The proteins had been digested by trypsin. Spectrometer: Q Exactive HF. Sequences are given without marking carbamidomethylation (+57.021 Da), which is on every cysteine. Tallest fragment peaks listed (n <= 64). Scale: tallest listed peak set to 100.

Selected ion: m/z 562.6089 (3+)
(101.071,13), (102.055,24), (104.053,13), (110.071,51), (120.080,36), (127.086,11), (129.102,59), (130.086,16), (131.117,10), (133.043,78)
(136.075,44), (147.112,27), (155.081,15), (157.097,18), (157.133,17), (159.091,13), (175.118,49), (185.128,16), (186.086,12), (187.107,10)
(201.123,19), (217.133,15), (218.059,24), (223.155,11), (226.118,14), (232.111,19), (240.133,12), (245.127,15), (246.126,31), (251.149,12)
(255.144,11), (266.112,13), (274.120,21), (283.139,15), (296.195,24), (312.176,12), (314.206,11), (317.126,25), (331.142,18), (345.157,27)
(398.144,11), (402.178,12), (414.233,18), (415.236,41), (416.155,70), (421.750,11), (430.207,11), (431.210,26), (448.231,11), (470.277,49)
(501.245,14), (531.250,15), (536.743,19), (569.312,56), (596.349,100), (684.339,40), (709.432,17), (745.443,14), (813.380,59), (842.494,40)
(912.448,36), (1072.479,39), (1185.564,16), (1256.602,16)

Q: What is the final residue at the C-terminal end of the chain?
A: R, that is, arginine.

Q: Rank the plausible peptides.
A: VGCIALCVEDGSLHR (0.99)

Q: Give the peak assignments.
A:
ion	m/z
imm E	102.06
imm H	110.07
a2	129.10
imm C(cam)	133.04
b2	157.10
y1	175.12
y2	312.18
b3	317.13
int(GCI)	331.14
int(CIA)	345.16
int(GCIA)	402.18
b4	430.21
b5	501.25
y9^2	536.74
y5	569.31
y6	684.34
y7	813.38
y8	912.45
y9	1072.48
y10	1185.56
y11	1256.60